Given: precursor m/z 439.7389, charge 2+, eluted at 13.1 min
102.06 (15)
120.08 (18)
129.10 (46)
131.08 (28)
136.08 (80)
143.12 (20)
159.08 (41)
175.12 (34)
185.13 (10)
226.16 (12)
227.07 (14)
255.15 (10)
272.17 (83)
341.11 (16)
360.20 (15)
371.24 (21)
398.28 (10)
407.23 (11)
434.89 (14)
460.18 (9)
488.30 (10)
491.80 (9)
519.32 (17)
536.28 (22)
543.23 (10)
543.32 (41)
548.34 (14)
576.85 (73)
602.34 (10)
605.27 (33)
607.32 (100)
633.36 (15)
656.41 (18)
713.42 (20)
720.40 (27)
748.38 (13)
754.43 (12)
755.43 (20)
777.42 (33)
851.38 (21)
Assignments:
407.23 → y(3) +M[Oxidation]LK
536.28 → y(4) +E
607.32 → y(5) +A
720.40 → y(6) +L
777.42 → y(7) +G
159.08 → b(2) +TG
129.10 → y(1)-H2O
543.32 → y(5)-CH4SO
131.08 → a(2)
102.06 → imm(E)
Sequence: TGLAEM[Oxidation]LK - 0.99
Mods: oxidation on M6 | Molecular formula: C37H67N9O13S | Precursor error: +6.1 ppm

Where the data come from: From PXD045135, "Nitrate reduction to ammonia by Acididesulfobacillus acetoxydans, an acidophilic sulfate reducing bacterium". The biological source of the sample is Acididesulfobacillus acetoxydans. Conditions of this sample: strain: DSM 29876; material: cells; medium: anoxic basal medium with glycerol and yeast extract; time: mid-exponential phase; treatment: sulfate as electron acceptor (20 mM sulfate). Digestion protease: trypsin. Fragmentation was carried out by HCD, with Orbitrap Exploris 480 as the instrument.